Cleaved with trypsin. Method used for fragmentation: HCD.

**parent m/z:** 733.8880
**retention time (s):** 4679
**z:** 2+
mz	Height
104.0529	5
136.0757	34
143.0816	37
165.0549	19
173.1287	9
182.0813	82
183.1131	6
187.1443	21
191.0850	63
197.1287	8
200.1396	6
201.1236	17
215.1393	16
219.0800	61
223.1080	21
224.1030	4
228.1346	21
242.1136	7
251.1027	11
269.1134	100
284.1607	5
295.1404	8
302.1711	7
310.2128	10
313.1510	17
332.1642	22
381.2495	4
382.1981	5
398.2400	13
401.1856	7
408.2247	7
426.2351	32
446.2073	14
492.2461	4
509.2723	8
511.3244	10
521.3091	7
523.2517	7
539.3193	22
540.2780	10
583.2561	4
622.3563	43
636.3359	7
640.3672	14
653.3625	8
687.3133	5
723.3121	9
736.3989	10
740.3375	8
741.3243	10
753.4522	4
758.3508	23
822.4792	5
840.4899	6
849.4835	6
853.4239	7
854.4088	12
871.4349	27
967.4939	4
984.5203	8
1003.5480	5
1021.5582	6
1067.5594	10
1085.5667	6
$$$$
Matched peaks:
182.0813 → y1
269.1134 → y2
382.1981 → y3
1021.5582 → y10
219.0800 → b2
332.1642 → b3
446.2073 → b4
687.3133 → b7
758.3508 → b8
871.4349 → b9
984.5203 → b10
1085.5667 → b11
251.1027 → y2-H2O
1003.5480 → y10-H2O
583.2561 → b6-NH3
740.3375 → b8-H2O
741.3243 → b8-NH3
853.4239 → b9-H2O
854.4088 → b9-NH3
967.4939 → b10-NH3
1067.5594 → b11-H2O
191.0850 → a2
173.1287 → int(LS-CO)
183.1131 → int(LS-H2O)
187.1443 → int(LT-CO)
197.1287 → int(LT-H2O)
200.1396 → int(LN-CO)
201.1236 → int(LS)
215.1393 → int(LT)
224.1030 → int(PGS-H2O)
228.1346 → int(LN)
242.1136 → int(PGS)
284.1607 → int(TLS-H2O)
302.1711 → int(TLS)
313.1510 → int(PGSA)
426.2351 → int(PGSAL)
539.3193 → int(PGSALL)
104.0529 → immonium M
136.0757 → immonium Y
Match: SMLNPGSALLTLSY
Estimated probability: 0.90
Modified residues: none
Molecular formula: C65H107N15O21S
Calculated monoisotopic mass: 1465.7487 Da
Precursor error: +8.7 ppm
Cleavages seen: 10 of 13
Neutral mass: 1465.761 Da
Specificity: one end was not made by the enzyme